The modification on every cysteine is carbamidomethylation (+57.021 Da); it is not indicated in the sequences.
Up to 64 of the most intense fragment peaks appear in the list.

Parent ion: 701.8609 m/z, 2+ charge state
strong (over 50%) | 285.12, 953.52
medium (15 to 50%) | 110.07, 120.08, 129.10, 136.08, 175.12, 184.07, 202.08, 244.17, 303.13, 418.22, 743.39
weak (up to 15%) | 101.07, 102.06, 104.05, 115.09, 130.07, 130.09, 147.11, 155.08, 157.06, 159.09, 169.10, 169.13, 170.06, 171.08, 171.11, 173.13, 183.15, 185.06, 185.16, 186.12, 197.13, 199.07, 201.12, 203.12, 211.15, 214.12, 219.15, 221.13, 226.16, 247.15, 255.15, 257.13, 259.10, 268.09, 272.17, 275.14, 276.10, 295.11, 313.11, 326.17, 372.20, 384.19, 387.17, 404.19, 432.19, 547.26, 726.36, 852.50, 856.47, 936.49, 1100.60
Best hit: SNTFPLPVEGWR (confident)
Mods: none | Formula: C65H95N17O18 | Explained intensity: 62% | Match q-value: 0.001 | Protein's organism: Neurospora crassa | Observed mass: 1401.707 Da | Specificity: one end was not made by the enzyme
Explained peaks: 102.06 -> immonium E; 120.08 -> immonium F; 159.09 -> immonium W; 169.13 -> int PV-28; 175.12 -> y1; 183.15 -> int PL-28; 184.07 -> b2-18; 185.06 -> b2-17; 197.13 -> int PV; 202.08 -> b2; 211.15 -> int PL; 275.14 -> a3; 285.12 -> b3-18; 303.13 -> b3; 326.17 -> int PVE; 372.20 -> y6^2; 418.22 -> y3; 432.19 -> b4-18; 547.26 -> y4; 726.36 -> y6-17; 743.39 -> y6; 856.47 -> b8; 936.49 -> y8-17; 953.52 -> y8; 1100.60 -> y9

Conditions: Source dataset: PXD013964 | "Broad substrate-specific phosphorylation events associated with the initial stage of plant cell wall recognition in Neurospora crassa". The sample material stems from Neurospora crassa. Sample details: strain: FGSC 2489; genotype: wild type; medium: Vogel's salts, pre-grown on 2% sucrose; treatment: D-xylose; dose: 2 mM; time: 2 minute. The digesting enzyme was trypsin. Analysis was carried out on Q Exactive.